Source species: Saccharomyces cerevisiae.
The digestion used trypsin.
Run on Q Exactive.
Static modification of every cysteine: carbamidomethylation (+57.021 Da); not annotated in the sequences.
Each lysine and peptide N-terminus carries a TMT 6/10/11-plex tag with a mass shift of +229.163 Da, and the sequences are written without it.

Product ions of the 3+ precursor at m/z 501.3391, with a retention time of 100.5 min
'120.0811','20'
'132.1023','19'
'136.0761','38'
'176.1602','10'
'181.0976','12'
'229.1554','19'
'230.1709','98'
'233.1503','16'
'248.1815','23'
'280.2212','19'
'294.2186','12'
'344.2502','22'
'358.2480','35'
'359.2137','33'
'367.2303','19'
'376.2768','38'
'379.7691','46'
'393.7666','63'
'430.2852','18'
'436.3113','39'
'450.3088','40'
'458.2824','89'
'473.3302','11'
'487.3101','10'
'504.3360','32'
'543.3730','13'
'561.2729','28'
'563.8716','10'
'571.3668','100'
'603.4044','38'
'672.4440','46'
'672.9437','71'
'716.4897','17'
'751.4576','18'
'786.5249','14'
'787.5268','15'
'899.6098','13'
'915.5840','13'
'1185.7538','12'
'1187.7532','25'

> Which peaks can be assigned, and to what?
230.1709 (intact tag) | 294.2186 (b1^2) | 358.2480 (b2^2) | 376.2768 (y1) | 393.7666 (b3^2) | 450.3088 (b4^2) | 487.3101 (y2-NH3) | 504.3360 (y2) | 563.8716 (b6^2) | 603.4044 (y3) | 716.4897 (y4) | 786.5249 (b3) | 787.5268 (y5) | 899.6098 (b4) | 915.5840 (y6)

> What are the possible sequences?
{"KQAIVQK": 0.99}

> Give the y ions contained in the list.
y1, y2, y3, y4, y5 and y6.

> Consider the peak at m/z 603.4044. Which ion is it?
Ion y3 is the peak at m/z 603.4044: the last 3 residues (VQK), charge 1+.